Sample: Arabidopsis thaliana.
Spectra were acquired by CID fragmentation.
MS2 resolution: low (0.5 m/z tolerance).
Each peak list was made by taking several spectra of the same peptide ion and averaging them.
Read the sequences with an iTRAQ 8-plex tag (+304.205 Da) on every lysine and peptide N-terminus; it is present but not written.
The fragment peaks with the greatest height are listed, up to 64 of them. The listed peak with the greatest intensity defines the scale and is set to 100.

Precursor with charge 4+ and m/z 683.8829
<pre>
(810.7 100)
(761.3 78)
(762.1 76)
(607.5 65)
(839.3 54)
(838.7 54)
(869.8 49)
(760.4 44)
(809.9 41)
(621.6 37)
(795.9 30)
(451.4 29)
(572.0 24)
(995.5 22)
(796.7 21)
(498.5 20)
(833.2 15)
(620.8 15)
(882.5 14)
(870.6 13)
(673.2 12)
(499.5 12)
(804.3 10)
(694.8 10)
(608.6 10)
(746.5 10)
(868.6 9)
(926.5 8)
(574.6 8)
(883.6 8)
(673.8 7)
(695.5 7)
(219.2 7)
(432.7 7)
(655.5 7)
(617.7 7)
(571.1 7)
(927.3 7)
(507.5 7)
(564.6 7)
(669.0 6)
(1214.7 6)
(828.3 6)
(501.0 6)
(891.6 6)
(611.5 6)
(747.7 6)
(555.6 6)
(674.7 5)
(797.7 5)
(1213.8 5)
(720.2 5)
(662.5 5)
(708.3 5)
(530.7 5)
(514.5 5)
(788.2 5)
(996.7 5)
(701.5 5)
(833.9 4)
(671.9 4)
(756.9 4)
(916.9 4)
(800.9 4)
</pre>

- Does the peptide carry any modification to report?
  None.

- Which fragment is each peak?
  y1+ +K (451.4) | y5++ (621.6) | y6++ +F (694.8) | y7++ +M (760.4) | y8++ +A (795.9) | y9++ +F (869.8) | y10++ +I (926.5) | b5+ (882.5) | b6+ +I (995.5) | b6++ (498.5) | b7++ +F (572.0) | b8+ +A (1213.8) | b8++ (607.5) | b9++ +M (673.2) | b10++ +F (746.5) | b11++ +D (804.3) | b12++ +E (868.6) | b4-H2O+ (701.5)

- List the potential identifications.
  AIETYIFAMFDENKK (very high, 99%)